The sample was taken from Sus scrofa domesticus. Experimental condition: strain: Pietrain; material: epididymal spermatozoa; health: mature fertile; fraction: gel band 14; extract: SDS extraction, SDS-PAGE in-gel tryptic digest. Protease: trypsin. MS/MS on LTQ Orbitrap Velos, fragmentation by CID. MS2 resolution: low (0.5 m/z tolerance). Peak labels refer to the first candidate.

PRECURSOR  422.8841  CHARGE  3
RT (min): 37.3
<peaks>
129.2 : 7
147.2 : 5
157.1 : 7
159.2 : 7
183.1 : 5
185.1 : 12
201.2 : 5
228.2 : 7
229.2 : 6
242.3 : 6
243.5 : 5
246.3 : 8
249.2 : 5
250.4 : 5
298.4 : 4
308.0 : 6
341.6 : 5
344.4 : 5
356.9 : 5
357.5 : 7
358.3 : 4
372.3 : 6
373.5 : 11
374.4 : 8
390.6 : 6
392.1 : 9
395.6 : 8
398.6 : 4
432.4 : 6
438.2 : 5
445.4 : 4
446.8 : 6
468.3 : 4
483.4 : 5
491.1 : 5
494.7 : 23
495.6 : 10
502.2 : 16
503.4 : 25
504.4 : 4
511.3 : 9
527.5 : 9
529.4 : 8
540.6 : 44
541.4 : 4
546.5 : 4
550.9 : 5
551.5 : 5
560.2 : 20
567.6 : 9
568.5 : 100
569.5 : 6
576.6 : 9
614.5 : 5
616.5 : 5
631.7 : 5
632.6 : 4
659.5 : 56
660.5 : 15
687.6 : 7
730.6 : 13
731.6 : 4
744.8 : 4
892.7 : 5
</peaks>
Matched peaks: 147.2 = y1 | 228.2 = b2-H2O | 246.3 = b2 | 373.5 = y6^2+ | 503.4 = y4 | 504.4 = y4 M+1 | 511.3 = y8^2+ | 568.5 = y9^2+ | 892.7 = y7
Potential peptides:
  MNEFLEEVKK: 99%
Modified residues: none
Formula: C56H91N13O18S
Precursor error: -1.7 ppm
Matched intensity: 27%
Bonds covered: 6 of 9
Precursor neutral mass: 1265.630 Da